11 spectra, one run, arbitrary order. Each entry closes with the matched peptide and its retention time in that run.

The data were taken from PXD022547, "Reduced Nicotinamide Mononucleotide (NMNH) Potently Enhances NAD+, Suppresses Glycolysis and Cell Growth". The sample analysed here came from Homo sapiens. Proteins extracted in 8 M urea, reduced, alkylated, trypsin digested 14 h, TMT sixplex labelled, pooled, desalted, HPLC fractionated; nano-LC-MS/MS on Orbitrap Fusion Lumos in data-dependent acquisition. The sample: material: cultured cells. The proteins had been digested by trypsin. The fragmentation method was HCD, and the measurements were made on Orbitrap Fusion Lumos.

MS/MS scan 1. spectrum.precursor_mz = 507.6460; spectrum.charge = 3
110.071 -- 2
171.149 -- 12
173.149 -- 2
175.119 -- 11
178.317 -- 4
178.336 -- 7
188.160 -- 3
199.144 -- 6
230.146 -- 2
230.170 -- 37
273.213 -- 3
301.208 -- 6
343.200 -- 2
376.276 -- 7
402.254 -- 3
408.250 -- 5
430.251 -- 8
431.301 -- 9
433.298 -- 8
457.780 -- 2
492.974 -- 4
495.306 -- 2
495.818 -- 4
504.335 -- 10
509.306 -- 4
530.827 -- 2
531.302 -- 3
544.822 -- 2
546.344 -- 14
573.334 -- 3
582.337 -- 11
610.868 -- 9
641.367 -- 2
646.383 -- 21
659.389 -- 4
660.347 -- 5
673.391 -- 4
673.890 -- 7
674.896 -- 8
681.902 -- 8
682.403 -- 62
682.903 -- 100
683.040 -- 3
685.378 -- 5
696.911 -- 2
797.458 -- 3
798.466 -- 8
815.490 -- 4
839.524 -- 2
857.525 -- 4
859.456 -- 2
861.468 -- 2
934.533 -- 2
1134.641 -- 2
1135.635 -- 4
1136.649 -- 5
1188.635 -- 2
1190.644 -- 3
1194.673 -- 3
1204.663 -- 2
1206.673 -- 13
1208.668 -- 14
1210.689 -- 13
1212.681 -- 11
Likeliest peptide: (+229.16)-AETEK(+229.16)AGK(+229.16) - high
Matched peaks:
  230.17 intact tag
  546.34 y6++
  504.34 y3
  610.87 y7++
  431.30 y4++
  430.25 b2
  433.30 y2
  376.28 y1
  301.21 b1
  660.35 b4
  495.82 y5++
  509.31 b5++
  573.33 b7++
  531.30 b3
  402.25 a2
  273.21 a1
  544.82 b6++
tR = 24.6 min

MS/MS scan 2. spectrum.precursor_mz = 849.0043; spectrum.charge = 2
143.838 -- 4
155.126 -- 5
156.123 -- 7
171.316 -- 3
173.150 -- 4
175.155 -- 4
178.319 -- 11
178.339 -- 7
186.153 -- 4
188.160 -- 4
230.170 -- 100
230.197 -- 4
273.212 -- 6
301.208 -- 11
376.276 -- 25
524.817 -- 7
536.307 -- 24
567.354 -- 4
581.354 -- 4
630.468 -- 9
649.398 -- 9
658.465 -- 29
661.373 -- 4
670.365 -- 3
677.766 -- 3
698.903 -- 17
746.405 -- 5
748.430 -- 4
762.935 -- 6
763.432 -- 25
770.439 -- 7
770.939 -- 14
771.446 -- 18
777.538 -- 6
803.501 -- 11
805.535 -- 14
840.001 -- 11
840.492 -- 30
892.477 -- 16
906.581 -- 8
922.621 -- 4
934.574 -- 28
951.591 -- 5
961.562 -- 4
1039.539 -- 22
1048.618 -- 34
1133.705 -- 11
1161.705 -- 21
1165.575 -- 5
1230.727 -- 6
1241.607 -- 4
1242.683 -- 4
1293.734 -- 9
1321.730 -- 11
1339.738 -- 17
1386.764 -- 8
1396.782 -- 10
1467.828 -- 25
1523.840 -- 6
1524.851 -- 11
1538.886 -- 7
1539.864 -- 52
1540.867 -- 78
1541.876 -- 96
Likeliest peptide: (+229.16)-AK(+229.16)FENLC(+57.02)K(+229.16) - high
Matched peaks:
  230.17 intact tag
  1048.62 b5
  840.49 parent-NH3++
  658.47 b2
  934.57 b4
  376.28 y1
  763.43 y4
  536.31 y2
  1039.54 y6
  1161.71 b6
  698.90 y7++
  892.48 y5
  805.54 b3
  840.00 parent-H2O++
  1321.73 b7
  301.21 b1
  1133.71 a6
  1396.78 y7
  630.47 a2
  1293.73 a7
  649.40 y3
  906.58 a4
  524.82 b5++
  777.54 a3
  273.21 a1
  746.41 y4-NH3
  661.37 b7++
  581.35 b6++
tR = 41.0 min

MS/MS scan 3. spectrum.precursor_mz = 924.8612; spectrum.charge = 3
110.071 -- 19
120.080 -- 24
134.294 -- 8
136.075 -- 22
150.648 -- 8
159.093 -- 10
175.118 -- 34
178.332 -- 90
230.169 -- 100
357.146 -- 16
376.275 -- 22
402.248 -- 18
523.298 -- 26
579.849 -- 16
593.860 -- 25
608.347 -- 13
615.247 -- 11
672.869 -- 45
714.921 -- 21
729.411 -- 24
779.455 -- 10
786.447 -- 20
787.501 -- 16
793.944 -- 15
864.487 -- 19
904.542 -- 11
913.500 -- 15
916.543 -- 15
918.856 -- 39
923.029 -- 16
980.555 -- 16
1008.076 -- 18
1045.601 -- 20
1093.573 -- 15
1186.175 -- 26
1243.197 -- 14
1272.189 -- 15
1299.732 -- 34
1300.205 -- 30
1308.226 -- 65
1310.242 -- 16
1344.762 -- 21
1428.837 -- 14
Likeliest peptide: (+229.16)-K(+229.16)AEEELGELEAK(+229.16)LNENLR - high
Matched peaks:
  230.17 intact tag
  672.87 b8++
  918.86 parent-H2O+++
  1299.73 b17++
  175.12 y1
  523.30 b5++
  1186.18 b15++
  593.86 y8++
  729.41 b9++
  1344.76 b8
  714.92 y10++
  1045.60 b5
  864.49 y13++
  1008.08 b12++
  402.25 y3
  579.85 b6++
  787.50 b3
  793.94 b10++
  916.54 b4
  1093.57 y17++
  1243.20 b16++
  1428.84 y10
  608.35 b7++
  779.46 y11++
tR = 77.1 min

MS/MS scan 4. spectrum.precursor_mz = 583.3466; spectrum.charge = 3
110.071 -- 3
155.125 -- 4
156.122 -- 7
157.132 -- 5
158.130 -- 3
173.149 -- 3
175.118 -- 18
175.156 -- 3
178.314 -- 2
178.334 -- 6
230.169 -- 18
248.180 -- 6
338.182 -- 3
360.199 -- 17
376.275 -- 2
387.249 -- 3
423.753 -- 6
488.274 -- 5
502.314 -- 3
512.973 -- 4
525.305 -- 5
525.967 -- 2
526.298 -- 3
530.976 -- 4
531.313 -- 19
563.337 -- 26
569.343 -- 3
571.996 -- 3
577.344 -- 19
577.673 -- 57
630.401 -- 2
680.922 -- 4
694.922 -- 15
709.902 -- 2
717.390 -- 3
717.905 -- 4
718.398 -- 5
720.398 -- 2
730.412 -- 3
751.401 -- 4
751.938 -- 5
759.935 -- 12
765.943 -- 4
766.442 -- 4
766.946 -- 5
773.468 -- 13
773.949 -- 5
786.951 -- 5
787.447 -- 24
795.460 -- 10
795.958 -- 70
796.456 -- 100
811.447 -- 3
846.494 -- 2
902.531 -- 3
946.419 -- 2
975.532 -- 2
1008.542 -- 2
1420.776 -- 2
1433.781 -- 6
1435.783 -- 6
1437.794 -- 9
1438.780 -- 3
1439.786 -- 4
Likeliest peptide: (+229.16)-GK(+229.16)EEK(+229.16)EGGAR - high
Matched peaks:
  577.67 parent-NH3+++
  787.45 b9++
  577.34 parent-H2O+++
  175.12 y1
  230.17 intact tag
  360.20 y4
  694.92 b6++
  423.75 y6++
  488.27 y7++
  751.94 b8++
  902.53 b4
  387.25 b3++
  846.49 y6
  630.40 b5++
  975.53 y7
tR = 18.9 min

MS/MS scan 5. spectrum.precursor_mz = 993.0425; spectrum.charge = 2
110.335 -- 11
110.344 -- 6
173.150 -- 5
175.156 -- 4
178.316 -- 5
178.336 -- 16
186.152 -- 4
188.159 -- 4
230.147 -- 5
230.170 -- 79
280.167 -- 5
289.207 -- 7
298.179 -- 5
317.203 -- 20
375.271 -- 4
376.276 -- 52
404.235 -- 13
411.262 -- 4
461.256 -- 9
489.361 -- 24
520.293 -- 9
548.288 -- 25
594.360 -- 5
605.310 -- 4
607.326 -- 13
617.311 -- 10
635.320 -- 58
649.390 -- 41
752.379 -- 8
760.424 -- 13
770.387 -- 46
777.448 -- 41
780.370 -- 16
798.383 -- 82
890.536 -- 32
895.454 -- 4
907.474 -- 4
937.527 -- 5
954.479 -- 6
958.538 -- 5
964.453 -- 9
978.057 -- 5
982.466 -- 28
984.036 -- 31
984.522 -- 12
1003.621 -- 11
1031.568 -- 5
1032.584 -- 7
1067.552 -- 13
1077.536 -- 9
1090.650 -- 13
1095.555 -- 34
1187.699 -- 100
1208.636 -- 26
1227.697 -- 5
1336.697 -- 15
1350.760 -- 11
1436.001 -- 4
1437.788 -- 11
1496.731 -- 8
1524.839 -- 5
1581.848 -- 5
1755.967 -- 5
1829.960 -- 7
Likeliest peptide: (+229.16)-SSGSSYPSLLQC(+57.02)LK(+229.16) - high
Matched peaks:
  1187.70 y8
  798.38 b6
  230.17 intact tag
  635.32 b5
  376.28 y1
  770.39 a6
  649.39 y3
  777.45 y4
  1095.56 b9
  890.54 y5
  984.04 parent-H2O++
  982.47 b8
  1208.64 b10
  548.29 b4
  489.36 y2
  317.20 b1
  780.37 b6-H2O
  1336.70 b11
  404.24 b2
  607.33 a5
  1090.65 y7
  760.42 y4-NH3
  1067.55 a9
  984.52 parent-NH3++
  1003.62 y6
  1437.79 y10
  1350.76 y9
  617.31 b5-H2O
  1077.54 b9-H2O
  520.29 a4
  964.45 b8-H2O
  461.26 b3
  1496.73 b12
  289.21 a1
  954.48 a8
  1524.84 y11
  594.36 y8++
  1581.85 y12
  411.26 internal PSLL
tR = 68.6 min

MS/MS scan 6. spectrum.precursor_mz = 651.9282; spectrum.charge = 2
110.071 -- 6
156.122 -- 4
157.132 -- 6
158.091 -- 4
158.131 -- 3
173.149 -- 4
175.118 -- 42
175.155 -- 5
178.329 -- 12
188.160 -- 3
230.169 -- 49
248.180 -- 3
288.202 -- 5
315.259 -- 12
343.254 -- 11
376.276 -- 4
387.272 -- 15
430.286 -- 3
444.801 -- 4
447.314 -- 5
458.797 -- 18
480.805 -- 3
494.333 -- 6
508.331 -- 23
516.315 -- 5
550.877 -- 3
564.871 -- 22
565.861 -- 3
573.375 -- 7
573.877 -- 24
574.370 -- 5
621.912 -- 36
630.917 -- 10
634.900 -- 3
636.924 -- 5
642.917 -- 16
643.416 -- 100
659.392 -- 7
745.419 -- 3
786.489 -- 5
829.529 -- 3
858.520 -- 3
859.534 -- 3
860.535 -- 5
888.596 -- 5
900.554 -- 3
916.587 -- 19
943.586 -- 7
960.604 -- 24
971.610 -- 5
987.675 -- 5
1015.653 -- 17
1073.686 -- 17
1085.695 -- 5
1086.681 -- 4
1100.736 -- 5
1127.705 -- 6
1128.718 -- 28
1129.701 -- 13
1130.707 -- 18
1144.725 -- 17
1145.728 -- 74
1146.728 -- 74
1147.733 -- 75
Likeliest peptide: (+229.16)-ISK(+229.16)EVIR - high
Matched peaks:
  643.42 parent-NH3++
  230.17 intact tag
  175.12 y1
  960.60 y6
  508.33 b5++
  564.87 b6++
  916.59 b4
  458.80 b4++
  1015.65 b5
  387.27 y3
  315.26 a1
  343.25 b1
  943.59 y6-NH3
  288.20 y2
  888.60 a4
  516.32 y4
  158.09 y1-NH3
  480.81 y6++
  430.29 b2
tR = 33.7 min

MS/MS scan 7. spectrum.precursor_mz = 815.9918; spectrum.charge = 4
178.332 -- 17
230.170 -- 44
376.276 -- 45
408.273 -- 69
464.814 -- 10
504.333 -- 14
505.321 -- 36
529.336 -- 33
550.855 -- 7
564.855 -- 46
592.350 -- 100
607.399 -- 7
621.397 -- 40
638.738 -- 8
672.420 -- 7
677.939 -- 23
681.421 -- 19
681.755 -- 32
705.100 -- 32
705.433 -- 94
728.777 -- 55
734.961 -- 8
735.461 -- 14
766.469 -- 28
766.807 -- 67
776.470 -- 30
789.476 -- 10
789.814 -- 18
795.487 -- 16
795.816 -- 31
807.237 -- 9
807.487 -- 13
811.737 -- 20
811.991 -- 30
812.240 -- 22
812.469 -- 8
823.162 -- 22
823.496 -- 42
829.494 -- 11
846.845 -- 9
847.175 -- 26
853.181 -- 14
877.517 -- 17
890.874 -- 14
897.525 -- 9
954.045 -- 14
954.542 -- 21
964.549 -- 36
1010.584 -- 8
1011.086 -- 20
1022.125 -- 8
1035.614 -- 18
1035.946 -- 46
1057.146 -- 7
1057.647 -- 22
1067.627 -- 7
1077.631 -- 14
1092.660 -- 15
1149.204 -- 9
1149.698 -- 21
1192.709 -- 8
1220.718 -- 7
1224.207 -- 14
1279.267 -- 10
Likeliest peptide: (+229.16)-LK(+229.16)DLEALLNSK(+229.16)EAALSTALSEK(+229.16) - high
Matched peaks:
  592.35 y3
  705.43 y4
  408.27 b3++
  766.81 b15+++ iso1
  728.78 b14+++
  564.86 b6++
  376.28 y1
  230.17 intact tag
  621.40 b7++
  505.32 y2
  964.55 y7
  529.34 b5++
  705.10 b13+++
  681.76 b12+++ iso1
  795.82 b16+++ iso1
  776.47 y5
  811.99 parent-NH3++++ iso1
  766.47 b15+++
  677.94 b8++
  812.24 parent-NH3++++ iso2
  954.54 y14++ iso1
  1149.70 b15++ iso1
  811.74 parent-NH3++++
  1011.09 y15++ iso1
  681.42 b12+++
  877.52 y6
  795.49 b16+++
  1092.66 b14++
  735.46 b9++ iso1
  954.05 y14++
  1077.63 y8
  464.81 b4++
  1149.20 b15++
  1010.58 y15++
  734.96 b9++
  672.42 internal LNSK(+229.16)
  1057.15 b13++
tR = 103.0 min

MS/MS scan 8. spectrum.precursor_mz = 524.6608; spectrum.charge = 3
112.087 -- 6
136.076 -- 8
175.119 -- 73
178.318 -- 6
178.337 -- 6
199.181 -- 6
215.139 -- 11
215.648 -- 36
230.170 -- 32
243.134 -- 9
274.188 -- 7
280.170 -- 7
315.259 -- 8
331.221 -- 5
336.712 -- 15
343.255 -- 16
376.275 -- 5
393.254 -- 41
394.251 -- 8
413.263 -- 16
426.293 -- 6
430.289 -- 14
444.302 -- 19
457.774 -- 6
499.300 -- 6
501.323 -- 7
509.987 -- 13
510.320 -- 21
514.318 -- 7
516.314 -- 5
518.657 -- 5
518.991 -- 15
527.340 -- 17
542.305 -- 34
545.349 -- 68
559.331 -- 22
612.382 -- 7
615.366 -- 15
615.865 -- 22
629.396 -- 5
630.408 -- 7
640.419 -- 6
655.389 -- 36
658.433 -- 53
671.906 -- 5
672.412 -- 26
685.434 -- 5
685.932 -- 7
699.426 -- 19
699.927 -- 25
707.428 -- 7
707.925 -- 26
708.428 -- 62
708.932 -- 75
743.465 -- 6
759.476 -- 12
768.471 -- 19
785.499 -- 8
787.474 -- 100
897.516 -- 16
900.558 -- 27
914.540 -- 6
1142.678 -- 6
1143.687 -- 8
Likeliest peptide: (+229.16)-LTTLELLEVRR - high
Matched peaks:
  787.47 b5
  175.12 y1
  545.35 b3
  658.43 b4
  393.25 y6++
  215.65 y3++
  655.39 y5-NH3
  542.31 y4-NH3
  230.17 intact tag
  900.56 b6
  672.41 y5
  699.93 b10++ iso1
  559.33 y4
  615.87 y10++ iso1
  699.43 b10++
  444.30 b2
  768.47 y6-NH3
  527.34 b3-H2O
  413.26 y3-NH3
  897.52 y7-NH3
  343.26 b1
  518.99 parent-NH3+++
  615.37 y10++
  336.71 y5++
  430.29 y3
  215.14 internal TL
  243.13 internal LE
  785.50 y6
  315.26 a1
  280.17 y4++
  514.32 y8++
  914.54 y7
  112.09 imm(R-NH3)
  426.29 b2-H2O
  457.77 y7++
  640.42 b4-H2O
  1142.68 b8
  331.22 y2
  518.66 parent-H2O+++
tR = 64.5 min

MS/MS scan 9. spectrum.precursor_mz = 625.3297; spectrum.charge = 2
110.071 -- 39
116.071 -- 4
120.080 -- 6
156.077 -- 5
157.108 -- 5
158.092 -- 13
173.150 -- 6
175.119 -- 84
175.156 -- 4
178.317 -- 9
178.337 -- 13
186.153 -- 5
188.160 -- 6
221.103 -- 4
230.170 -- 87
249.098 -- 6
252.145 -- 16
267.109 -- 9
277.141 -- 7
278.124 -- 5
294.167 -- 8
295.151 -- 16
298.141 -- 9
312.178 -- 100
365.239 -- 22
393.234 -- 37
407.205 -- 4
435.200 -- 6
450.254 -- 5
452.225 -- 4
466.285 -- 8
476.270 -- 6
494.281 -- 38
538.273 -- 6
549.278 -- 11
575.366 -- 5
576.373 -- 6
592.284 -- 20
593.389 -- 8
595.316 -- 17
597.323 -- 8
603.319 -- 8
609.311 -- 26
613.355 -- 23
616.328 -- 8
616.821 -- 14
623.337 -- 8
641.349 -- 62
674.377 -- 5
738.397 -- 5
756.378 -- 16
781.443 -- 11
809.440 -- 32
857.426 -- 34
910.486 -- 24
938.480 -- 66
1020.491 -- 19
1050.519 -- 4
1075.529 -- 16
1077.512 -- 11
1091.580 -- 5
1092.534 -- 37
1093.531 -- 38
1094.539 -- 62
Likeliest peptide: (+229.16)-YTFPAEHR - high
Matched peaks:
  312.18 y2
  230.17 intact tag
  175.12 y1
  938.48 b6
  641.35 b3
  110.07 imm(H)
  494.28 b2
  393.23 b1
  857.43 y7
  809.44 b5
  609.31 y5
  910.49 a6
  613.36 a3
  365.24 a1
  592.28 y5-NH3
  756.38 y6
  295.15 y2-NH3
  616.82 parent-NH3++
  158.09 y1-NH3
  781.44 a5
  267.11 internal EH
  298.14 internal PAE
  294.17 y2-H2O
  466.29 a2
  623.34 b3-H2O
  616.33 parent-H2O++
  435.20 internal PAEH
  538.27 b7++
  476.27 b2-H2O
  249.10 internal EH-H2O
  120.08 imm(F)
  157.11 y1-H2O
  738.40 b4
tR = 29.2 min

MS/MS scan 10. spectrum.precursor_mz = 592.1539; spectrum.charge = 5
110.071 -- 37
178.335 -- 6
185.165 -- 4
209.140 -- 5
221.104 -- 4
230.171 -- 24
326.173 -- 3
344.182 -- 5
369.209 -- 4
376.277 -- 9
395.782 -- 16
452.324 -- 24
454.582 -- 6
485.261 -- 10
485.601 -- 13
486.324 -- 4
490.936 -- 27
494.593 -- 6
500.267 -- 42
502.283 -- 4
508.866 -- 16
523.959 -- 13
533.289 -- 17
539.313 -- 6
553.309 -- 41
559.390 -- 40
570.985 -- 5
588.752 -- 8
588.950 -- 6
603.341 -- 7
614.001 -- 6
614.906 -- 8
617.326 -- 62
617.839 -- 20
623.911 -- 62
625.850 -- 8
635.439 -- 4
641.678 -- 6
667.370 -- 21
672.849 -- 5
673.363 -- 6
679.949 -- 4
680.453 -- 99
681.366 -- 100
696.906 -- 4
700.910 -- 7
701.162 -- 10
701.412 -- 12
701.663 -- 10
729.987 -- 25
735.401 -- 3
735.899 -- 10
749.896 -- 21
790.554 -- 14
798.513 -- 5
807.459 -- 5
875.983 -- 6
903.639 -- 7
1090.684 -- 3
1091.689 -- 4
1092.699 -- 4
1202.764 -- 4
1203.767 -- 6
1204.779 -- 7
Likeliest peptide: (+229.16)-GTNDMK(+229.16)QQHVIETLIGK(+229.16)K(+229.16) - high
Matched peaks:
  681.37 b8++
  680.45 y8++
  623.91 y7++
  500.27 b9+++
  553.31 b6++
  559.39 y6++
  110.07 imm(H)
  729.99 y9++
  230.17 intact tag
  452.32 y4++
  749.90 b9++
  533.29 b10+++
  395.78 y3++
  508.87 y5++
  790.55 y3
  485.26 b3-NH3
  376.28 y1
  588.75 parent-NH3^5
  614.91 y7-H2O++
  903.64 y4
  614.00 b12+++
  588.95 parent-NH3^5 iso1
  798.51 y10++
  570.99 b11+++
  344.18 internal IET
  672.85 b8-NH3++
  502.28 b3
  486.32 internal K(+229.16)Q
  326.17 internal IET-H2O
tR = 57.0 min

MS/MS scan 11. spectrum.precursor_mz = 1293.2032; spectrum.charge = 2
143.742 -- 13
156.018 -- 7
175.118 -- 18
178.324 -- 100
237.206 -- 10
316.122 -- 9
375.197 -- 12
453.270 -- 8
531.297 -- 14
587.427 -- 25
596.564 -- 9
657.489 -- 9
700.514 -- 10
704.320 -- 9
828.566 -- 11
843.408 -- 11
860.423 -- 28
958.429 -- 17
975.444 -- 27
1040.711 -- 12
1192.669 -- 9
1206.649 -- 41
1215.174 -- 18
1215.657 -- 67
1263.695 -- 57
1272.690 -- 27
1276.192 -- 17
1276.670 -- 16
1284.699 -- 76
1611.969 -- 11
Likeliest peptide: (+229.16)-K(+229.16)IQVLQQQADDAEERAER - high
Matched peaks:
  860.42 y7
  975.44 y8
  587.43 b1
  175.12 y1
  531.30 y4
  375.20 y3
  1040.71 b5
  828.57 b3
  700.51 b2
tR = 43.8 min